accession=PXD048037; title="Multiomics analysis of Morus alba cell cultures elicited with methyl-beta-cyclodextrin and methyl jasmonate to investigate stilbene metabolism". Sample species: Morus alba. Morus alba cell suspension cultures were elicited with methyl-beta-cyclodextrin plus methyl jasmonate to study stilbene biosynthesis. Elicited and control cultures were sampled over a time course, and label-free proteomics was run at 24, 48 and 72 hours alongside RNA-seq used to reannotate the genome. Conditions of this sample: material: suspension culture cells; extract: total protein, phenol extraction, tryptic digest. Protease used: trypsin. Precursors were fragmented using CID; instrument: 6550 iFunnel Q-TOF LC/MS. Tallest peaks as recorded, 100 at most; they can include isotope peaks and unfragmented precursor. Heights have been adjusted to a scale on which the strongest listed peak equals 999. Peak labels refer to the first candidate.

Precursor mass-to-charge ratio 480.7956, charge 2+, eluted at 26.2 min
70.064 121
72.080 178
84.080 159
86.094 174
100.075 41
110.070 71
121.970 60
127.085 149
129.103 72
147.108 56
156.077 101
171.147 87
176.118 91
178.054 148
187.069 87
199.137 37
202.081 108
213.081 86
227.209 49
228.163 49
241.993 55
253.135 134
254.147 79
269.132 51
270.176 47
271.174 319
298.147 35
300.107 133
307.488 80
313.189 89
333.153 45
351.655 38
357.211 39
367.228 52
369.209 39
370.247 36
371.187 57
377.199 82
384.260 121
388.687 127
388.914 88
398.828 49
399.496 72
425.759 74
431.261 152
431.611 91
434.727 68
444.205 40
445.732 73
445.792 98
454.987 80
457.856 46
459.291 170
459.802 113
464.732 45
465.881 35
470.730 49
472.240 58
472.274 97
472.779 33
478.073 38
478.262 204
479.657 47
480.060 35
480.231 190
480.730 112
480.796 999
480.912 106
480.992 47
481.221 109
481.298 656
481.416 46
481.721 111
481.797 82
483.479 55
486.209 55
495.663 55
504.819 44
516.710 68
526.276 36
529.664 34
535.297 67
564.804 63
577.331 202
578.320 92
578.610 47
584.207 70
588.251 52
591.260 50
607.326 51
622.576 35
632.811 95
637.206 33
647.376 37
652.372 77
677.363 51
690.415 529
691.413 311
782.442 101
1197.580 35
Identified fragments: 478.262 y4, 690.415 y6 +VI, 431.261 y7^2+ +K[Carbamyl], 271.174 b2 +VK[Carbamyl], 370.247 b3 +V, 254.147 b2-NH3, 480.796 prec^2+, 384.260 internal K[Carbamyl]VI, 72.080 imm(V), 691.413 y6 isotope
What it could be:
1) VK[Carbamyl]VITTTR	90%
PTMs: carbamylation on K2
Elemental formula: C41H77N13O13
Bonds covered: 4 of 7
Protein match: Eukaryotic translation initiation factor 3 subunit G (L484_010880, W9R6V2)
Protein positions: 50-57
Observed mass: 959.577 Da
Residues the ladder does not order: T5-R8